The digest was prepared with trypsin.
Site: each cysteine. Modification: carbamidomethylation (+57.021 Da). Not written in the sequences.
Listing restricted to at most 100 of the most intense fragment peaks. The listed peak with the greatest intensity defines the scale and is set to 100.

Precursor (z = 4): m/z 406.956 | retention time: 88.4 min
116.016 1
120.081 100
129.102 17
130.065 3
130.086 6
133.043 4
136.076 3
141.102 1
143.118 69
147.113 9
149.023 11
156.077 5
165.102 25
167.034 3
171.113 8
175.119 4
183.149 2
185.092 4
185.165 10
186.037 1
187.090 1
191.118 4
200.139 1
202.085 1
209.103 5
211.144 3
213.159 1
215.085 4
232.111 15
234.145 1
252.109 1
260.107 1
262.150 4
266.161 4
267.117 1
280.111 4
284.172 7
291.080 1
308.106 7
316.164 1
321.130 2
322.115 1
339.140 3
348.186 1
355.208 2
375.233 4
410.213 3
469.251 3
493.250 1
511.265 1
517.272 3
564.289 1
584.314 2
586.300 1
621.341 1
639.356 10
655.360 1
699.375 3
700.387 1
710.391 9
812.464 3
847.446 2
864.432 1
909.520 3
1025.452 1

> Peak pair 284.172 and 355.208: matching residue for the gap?
Peak-to-peak difference 71.036; matches alanine (A), residue mass 71.037.

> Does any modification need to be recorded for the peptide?
The answer is no.

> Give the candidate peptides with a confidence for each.
GIFCVSNHAGLNAHK
How sure: 0.99

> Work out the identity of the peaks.
120.08: immonium F
129.10: y1-H2O+
130.09: y1-NH3+
133.04: immonium C(cam)
143.12: a2+
147.11: y1+
171.11: b2+
209.10: int HA
232.11: int CV-CO
252.11: int NH
260.11: int CV
266.16: y2-H2O+
280.11: int FC-CO
284.17: y2+
308.11: int FC
321.13: int SNH-H2O
339.14: int SNH
355.21: y3+
469.25: y4+
639.36: y6+
710.39: y7+
847.45: y8+
1025.45: b10-H2O+

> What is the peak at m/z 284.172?
m/z 284.172 = y2+; the last 2 residues (HK), charge 1+.

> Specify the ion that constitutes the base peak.
At m/z 120.081 the ion is immonium F, which denotes the immonium ion of phenylalanine.